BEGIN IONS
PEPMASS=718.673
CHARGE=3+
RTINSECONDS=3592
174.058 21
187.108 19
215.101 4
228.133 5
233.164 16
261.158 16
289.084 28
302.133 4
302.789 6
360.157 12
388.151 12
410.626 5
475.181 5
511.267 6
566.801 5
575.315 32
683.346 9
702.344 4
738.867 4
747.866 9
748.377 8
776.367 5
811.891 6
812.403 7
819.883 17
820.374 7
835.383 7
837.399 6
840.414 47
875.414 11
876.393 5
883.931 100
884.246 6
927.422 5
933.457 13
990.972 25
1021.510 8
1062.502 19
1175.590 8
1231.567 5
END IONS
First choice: (+42.01)-MDVSGQETDWRSAAFRQK (probable)
Modifications: acetylation on the N-terminus
Formula: C91H140N28O31S
Theoretical neutral mass: 2152.9960 Da
Explained intensity: 68%
Backbone bonds with an ion: 8 of 17
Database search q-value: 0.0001
From protein: Mediator of RNA polymerase II transcription subunit 15 (Med15, Q924H2)
Measured neutral mass: 2152.997 Da
Order taken from the database: T8-D9, W10-K18
Peak annotations: b1 = 174.058 | VS internal = 187.108 | DV internal = 215.101 | b2 = 289.084 | DVS internal = 302.133 | a3 = 360.157 | b3 = 388.151 | b4 = 475.181 | y9-17^2 = 566.801 | y9^2 = 575.315 | y11^2 = 683.346 | y12-18^2 = 738.867 | y12^2 = 747.866 | y13^2 = 811.891 | y14^2 = 840.414 | y15-17^2 = 875.414 | y15^2 = 883.931 | y16^2 = 933.457 | y17^2 = 990.972

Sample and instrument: Origin (species): Mus musculus. Recorded for this sample: strain: NRAS-mutated mouse melanoma cells; material: cultured melanoma cells; medium: HAM F-12 with 10% fetal bovine serum; extract: anti-ARAF immunoprecipitation, on-bead tryptic digest. Digestion protease: trypsin. Instrument = Q Exactive HF-X; fragmentation = HCD.